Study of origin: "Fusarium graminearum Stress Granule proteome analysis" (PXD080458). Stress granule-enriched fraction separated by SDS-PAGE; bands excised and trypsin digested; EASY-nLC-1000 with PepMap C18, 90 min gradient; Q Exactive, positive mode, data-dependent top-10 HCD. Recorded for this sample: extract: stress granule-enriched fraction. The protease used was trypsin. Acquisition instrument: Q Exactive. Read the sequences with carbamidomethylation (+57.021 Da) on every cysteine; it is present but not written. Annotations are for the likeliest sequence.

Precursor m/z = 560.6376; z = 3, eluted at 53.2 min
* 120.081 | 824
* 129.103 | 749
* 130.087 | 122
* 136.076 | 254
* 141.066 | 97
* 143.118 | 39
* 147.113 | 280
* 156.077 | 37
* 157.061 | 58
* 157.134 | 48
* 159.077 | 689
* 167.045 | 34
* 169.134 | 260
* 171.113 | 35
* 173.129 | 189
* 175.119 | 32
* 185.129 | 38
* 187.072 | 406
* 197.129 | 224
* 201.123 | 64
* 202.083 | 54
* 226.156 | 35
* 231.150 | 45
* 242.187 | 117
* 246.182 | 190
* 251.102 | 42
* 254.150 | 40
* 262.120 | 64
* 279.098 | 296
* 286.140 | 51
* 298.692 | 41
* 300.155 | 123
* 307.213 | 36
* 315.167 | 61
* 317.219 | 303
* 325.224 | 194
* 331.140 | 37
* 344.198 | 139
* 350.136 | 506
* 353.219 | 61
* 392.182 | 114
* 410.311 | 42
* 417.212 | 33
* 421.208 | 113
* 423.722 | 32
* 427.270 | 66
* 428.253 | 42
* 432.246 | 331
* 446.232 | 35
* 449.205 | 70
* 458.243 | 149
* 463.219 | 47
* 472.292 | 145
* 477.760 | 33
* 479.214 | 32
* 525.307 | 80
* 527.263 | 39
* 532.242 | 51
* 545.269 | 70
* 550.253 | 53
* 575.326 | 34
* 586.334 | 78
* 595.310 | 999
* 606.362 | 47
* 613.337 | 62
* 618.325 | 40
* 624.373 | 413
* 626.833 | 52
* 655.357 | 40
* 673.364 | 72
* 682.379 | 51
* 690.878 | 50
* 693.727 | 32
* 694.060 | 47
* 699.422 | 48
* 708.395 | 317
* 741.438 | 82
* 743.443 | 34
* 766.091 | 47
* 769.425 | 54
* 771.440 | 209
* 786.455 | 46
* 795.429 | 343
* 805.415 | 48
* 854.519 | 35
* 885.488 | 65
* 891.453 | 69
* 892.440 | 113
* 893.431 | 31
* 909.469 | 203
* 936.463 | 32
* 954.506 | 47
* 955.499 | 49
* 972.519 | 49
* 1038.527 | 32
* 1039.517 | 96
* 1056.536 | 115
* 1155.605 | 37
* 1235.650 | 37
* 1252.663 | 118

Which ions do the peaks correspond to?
{"147.113": "y1 +K", "246.182": "y2 +V", "317.219": "y3 +A", "432.246": "y4 +D", "595.310": "y5 +Y", "708.395": "y6 +L", "795.429": "y7 +S", "909.469": "y8 +N", "1056.536": "y9 +F", "1155.605": "y10 +V", "1252.663": "y11 +P", "626.833": "y11(2+)", "690.878": "y12(2+) +K", "187.072": "b2 +DA", "300.155": "b3 +L", "428.253": "b4 +K", "525.307": "b5 +P", "624.373": "b6 +V", "771.440": "b7 +F", "885.488": "b8 +N", "972.519": "b9 +S", "129.103": "y1-H2O", "130.087": "y1-NH3", "891.453": "y8-H2O", "892.440": "y8-NH3", "446.232": "y8-H2O(2+)", "1038.527": "y9-H2O", "1039.517": "y9-NH3", "618.325": "y11-NH3(2+)", "254.150": "b5-H2O(2+)", "606.362": "b6-H2O", "954.506": "b9-H2O", "955.499": "b9-NH3", "477.760": "b9-H2O(2+)", "159.077": "a2", "743.443": "a7", "143.118": "internal AV-CO", "157.134": "internal AL-CO", "169.134": "internal PV-CO", "171.113": "internal AV", "173.129": "internal SL-CO", "185.129": "internal AL", "197.129": "internal PV", "201.123": "internal SL", "202.083": "internal NS", "226.156": "internal KP", "242.187": "internal LK", "251.102": "internal YD-CO", "262.120": "internal FN", "279.098": "internal YD", "286.140": "internal DAV", "315.167": "internal NSL", "325.224": "internal KPV", "344.198": "internal PVF", "350.136": "internal YDA", "392.182": "internal LYD", "449.205": "internal YDAV", "458.243": "internal PVFN", "463.219": "internal LYDA", "472.292": "internal KPVF", "479.214": "internal SLYD", "545.269": "internal PVFNS", "120.081": "immonium F", "136.076": "immonium Y"}

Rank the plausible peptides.
- DALKPVFNSLYDAVK: 99%

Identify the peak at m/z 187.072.
Ion: b2. m/z: 187.072. Corresponds to the first 2 residues (DA), charge 1+.

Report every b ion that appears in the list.
b2, b3, b4, b5, b6, b7, b8 and b9.